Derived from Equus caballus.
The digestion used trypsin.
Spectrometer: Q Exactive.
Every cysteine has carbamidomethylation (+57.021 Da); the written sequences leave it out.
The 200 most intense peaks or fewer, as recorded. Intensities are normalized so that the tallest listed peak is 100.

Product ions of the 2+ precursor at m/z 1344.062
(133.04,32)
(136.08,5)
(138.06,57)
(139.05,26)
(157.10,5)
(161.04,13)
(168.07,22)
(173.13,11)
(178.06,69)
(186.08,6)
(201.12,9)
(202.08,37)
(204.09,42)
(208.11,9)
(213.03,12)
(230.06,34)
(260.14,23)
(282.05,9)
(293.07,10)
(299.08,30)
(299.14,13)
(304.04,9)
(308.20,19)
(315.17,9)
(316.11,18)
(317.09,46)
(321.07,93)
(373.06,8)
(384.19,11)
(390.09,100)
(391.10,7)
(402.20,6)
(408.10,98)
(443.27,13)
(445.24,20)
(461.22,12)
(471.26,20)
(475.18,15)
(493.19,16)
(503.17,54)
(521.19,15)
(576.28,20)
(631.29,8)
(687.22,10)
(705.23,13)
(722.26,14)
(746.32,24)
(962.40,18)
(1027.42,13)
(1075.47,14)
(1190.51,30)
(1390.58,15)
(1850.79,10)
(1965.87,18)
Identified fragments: 133.04 (a1); 136.08 (imm. Y); 173.13 (int SI-CO); 201.12 (int SI); 202.08 (int NS); 260.14 (int MK); 293.07 (a2); 299.14 (y3-H2O); 308.20 (int PPL); 315.17 (int SIN); 316.11 (int DAE); 321.07 (b2); 390.09 (b3-H2O); 391.10 (b3-H2O M+1); 402.20 (int SINS); 408.10 (b3); 445.24 (y4); 461.22 (int MKNS); 471.26 (int PPLY); 493.19 (a4); 503.17 (b4-H2O); 521.19 (b4); 576.28 (y5); 631.29 (int PPLYC); 705.23 (b6-NH3); 722.26 (b6); 746.32 (int PPLYCD); 1850.79 (y16-H2O); 1965.87 (y17)
Top hit: CCSINSPPLYCDSEIDAEMKNSP (0.90)
Modifications: only the fixed ones
Chemical formula: C109H171N29O42S4
Calculated mass: 2686.1019 Da
Explained intensity: 58%
Cleavages seen: 6 of 22
Source protein: Vitamin D-binding protein (GC, F6T0P6)
Observed mass: 2686.109 Da
Order not fixed by the main ion series: N5-S6, P7-E18, K20-P23